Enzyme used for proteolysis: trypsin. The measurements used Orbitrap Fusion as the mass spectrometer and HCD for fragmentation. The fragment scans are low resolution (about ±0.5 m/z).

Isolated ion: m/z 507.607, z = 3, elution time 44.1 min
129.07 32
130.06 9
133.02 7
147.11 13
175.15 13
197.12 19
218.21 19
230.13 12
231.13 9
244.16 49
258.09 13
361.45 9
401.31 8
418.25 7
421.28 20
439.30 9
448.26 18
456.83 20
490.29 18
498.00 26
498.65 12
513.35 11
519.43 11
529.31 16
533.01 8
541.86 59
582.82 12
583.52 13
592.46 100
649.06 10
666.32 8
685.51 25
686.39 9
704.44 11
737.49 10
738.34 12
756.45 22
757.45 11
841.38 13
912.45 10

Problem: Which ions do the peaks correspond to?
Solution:
y1-H2O: 129.07
y1: 147.11
a2: 197.12
y2: 218.21
y7 2+ or b4-H2O: 421.28
b4: 439.30
y8 2+: 456.83
y9 2+: 513.35
y10-H2O 2+: 533.01
y10 2+: 541.86
y11-H2O 2+: 583.52
y11 2+: 592.46
y12 2+: 649.06
y6: 704.44
y7: 841.38
y8: 912.45

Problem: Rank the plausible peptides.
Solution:
  (pyro)-QLITGIAHDKNEAK (prob. 0.99)

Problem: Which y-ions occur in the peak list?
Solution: y1, y2, y6, y7, y8, y9, y10, y11 and y12.

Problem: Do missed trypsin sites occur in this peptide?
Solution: It contains 1, located after K10.

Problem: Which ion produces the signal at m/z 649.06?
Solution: Identity of m/z 649.06: y12 2+ - the last 12 residues (ITGIAHDKNEAK), charge 2+.

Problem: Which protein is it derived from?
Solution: Aspartokinase (HKX05_10645, A0A7Y7USE9, Sphingomonas sanguinis), residues 258 to 271; the same sequence is also encoded elsewhere (other genes: 4).